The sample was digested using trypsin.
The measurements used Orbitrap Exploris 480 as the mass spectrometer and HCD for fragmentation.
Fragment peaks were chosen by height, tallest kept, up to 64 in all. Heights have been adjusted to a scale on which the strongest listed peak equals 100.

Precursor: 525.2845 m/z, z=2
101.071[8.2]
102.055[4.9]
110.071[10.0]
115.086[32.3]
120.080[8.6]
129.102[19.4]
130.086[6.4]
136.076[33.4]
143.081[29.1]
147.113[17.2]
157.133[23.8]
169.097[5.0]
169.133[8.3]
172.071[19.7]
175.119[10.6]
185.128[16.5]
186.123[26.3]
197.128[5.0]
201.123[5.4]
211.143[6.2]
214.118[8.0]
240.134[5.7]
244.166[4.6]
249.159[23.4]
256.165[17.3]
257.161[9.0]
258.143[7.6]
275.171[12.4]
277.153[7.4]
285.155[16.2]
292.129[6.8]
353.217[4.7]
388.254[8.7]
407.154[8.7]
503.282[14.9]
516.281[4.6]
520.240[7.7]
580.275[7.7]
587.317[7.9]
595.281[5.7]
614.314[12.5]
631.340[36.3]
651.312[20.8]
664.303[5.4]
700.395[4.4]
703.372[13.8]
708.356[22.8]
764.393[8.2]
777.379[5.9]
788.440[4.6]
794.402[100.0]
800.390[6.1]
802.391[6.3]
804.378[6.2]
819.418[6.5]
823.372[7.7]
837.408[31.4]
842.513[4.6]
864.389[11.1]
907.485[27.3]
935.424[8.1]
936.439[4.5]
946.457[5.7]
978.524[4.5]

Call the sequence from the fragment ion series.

Since the precursor at m/z 525.2845 has charge 2+, its neutral mass is 1048.554 Da.

The y series goes from the C-terminus, and its starting value is water plus a proton (19.018):
y1 147.113: +128.095 = K
y2 275.171: +128.058 = Q
y3 388.254: +113.083 = L/I
y4 503.282: +115.028 = D
y5 631.340: +128.058 = Q
y6 794.402: +163.062 = Y
y7 907.485: +113.083 = L/I
y8 978.524: +71.039 = A
Mass difference, last y ion to MH+: 71.04 = A

b series, N-terminal residue first, counted from a proton (1.007):
b2 143.081: +142.074 = tentatively A + A
b3 256.165: +113.084 = L/I

Match: AAIYQDIQK, calculated mass 1048.555 Da. Note that the steps do not separate L from I.

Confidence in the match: 0.99
Peak assignments: y1+ (147.11) | y2+ (275.17) | y3+ (388.25) | y4+ (503.28) | y5+ (631.34) | y6+ (794.40) | y7+ (907.49) | y8+ (978.52) | b2+ (143.08) | b3+ (256.17) | y1-H2O+ (129.10) | y1-NH3+ (130.09) | y2-H2O+ (257.16) | y2-NH3+ (258.14) | y5-NH3+ (614.31) | y6-NH3+ (777.38) | a2+ (115.09) | precursor-H2O++ (516.28) | int(AI-CO) (157.13) | int(AI) (185.13) | int(IY-CO) (249.16) | int(IY) (277.15) | int(YQ) (292.13) | int(YQD) (407.15) | int(IYQD) (520.24) | Q immonium (101.07) | Y immonium (136.08)